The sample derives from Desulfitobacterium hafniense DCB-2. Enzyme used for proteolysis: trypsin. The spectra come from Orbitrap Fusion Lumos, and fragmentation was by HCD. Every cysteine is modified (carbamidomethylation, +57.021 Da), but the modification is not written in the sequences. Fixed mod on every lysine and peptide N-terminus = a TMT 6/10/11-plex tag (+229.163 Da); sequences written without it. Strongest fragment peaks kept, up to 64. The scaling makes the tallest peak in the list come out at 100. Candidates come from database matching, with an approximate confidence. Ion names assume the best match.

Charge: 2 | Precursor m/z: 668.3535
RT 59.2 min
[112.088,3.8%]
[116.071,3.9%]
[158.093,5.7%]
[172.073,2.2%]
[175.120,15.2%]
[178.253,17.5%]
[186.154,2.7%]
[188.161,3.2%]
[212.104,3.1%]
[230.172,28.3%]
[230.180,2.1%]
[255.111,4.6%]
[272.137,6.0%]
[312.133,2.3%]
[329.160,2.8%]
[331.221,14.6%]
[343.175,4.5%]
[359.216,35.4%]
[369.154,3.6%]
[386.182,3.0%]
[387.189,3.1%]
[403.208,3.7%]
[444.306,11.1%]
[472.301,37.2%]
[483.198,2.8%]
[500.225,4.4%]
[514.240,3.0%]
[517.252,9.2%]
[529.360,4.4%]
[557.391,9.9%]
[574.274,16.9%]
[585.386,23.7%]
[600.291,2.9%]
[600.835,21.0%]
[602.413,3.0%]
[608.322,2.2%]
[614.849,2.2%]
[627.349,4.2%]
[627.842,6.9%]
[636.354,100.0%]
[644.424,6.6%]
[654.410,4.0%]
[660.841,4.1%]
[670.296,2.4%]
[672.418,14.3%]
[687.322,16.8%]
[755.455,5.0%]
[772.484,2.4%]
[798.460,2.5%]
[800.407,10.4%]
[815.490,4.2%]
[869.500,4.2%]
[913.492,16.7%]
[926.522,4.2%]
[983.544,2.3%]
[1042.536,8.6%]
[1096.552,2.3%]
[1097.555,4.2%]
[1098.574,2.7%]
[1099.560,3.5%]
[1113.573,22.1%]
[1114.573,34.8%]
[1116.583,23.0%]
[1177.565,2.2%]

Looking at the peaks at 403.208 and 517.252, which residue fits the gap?
Spacing 114.044 -> asparagine (N), residue mass 114.043.

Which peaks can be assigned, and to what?
m/z 175.120: y1
m/z 403.208: y4
m/z 517.252: y5
m/z 359.216: b1
m/z 472.301: b2
m/z 585.386: b3
m/z 672.418: b4
m/z 158.093: y1-NH3
m/z 272.137: y2-NH3
m/z 329.160: y3-NH3
m/z 386.182: y4-NH3
m/z 500.225: y5-NH3
m/z 600.291: y6-CH4SO
m/z 687.322: y7-CH4SO
m/z 800.407: y8-CH4SO
m/z 913.492: y9-CH4SO
m/z 654.410: b4-H2O
m/z 755.455: b5-CH4SO
m/z 869.500: b6-CH4SO
m/z 926.522: b7-CH4SO
m/z 983.544: b8-CH4SO
m/z 331.221: a1
m/z 444.306: a2
m/z 557.391: a3
m/z 644.424: a4
m/z 636.354: precursor-CH4SO++
m/z 112.088: immonium R-NH3
m/z 230.172: whole tag

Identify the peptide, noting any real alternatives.
ELISM(ox)NGGNR
Chance of being right: 99%